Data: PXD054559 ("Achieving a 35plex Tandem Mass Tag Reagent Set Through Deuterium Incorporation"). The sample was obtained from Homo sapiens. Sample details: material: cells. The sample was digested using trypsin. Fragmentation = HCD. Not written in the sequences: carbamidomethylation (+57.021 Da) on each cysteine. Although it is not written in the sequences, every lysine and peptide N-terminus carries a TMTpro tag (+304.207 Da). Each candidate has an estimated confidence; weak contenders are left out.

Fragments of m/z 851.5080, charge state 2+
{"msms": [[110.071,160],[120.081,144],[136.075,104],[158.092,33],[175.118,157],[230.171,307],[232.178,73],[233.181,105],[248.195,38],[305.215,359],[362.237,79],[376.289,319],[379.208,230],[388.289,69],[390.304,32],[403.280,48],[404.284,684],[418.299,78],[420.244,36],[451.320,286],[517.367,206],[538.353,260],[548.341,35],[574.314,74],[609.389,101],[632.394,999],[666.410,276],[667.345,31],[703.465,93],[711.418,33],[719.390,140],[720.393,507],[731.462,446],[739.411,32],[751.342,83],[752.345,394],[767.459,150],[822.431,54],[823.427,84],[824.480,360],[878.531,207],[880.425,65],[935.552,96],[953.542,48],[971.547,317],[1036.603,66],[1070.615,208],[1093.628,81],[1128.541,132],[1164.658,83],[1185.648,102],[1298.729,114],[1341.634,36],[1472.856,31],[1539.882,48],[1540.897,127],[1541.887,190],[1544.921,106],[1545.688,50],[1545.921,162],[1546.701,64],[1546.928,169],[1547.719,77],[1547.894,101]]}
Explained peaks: 632.394 b3; 404.284 b1; 731.462 b4; 824.480 y6; 305.215 tag ion; 376.289 a1; 971.547 y7; 451.320 y1; 666.410 y4; 538.353 y2; 1070.615 y8; 878.531 b5; 517.367 b2; 767.459 y5; 120.081 Imm-F; 1298.729 y10; 1185.648 y9; 609.389 y3; 935.552 b6; 703.465 a4; 1164.658 b9; 1093.628 b8; 1036.603 b7; 953.542 y7-H2O
Best hit: VLDVFGTGASK (99%)
Modifications: only the fixed ones; Chemical formula: C65[13C]14H130N14[15N]4O22; Mass error: +3.3 ppm; Explained intensity: 58%; Bond coverage: 10 of 10; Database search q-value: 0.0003; Measured neutral mass: 1701.001 Da; Order taken from the database: none